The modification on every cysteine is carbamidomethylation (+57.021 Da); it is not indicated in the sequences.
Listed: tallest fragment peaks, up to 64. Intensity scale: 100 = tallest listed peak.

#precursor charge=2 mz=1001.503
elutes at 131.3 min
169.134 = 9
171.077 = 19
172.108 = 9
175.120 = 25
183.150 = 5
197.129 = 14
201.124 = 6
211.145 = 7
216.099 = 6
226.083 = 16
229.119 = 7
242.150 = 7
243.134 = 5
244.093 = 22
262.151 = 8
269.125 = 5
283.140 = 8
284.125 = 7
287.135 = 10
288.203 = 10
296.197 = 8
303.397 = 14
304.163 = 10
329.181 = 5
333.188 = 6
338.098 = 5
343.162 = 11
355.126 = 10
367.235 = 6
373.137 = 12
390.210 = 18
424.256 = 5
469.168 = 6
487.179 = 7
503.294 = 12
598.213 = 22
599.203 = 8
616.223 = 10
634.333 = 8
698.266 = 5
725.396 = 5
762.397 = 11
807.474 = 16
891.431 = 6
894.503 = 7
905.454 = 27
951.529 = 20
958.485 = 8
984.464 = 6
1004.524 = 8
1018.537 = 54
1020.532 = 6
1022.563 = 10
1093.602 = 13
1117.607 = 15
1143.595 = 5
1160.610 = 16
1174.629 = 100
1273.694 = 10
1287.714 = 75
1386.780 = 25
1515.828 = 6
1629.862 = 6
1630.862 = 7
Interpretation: ENENEVLGVIE[+14.0157]QMLGASR
Reliability: 90%
Runners-up: none
Modifications: methylation on E11
Monoisotopic mass: 2000.9837 Da
Bonds covered: 16 of 17
From protein: Translation initiation factor 1A (eif1a, Q6LZM1)
Annotated peaks: 175.120 (y1); 201.124 (internal EV-CO); 216.099 (a2); 226.083 (b2-H2O); 229.119 (internal EV); 242.150 (internal LGA); 244.093 (b2); 262.151 (y2); 329.181 (internal LGAS); 333.188 (y3); 343.162 (internal NEV); 355.126 (b3-H2O); 373.137 (b3); 390.210 (y4); 469.168 (b4-H2O); 487.179 (b4); 503.294 (y5); 598.213 (b5-H2O); 616.223 (b5); 634.333 (y6); 698.266 (b6-NH3); 762.397 (y7); 905.454 (y8); 984.464 (b9); 1018.537 (y9); 1117.607 (y10); 1174.629 (y11); 1287.714 (y12); 1386.780 (y13); 1515.828 (y14); 1629.862 (y15); 1630.862 (y15 13C)

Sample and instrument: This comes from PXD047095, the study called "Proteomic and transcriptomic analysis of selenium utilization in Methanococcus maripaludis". This sample is of Methanococcus maripaludis origin. Recorded for this sample: strain: JJ (DSM 2067); genome: CP026606; material: cells; medium: McSe medium. Protein cleavage by trypsin. Fragmentation was carried out by HCD, with Q Exactive as the instrument.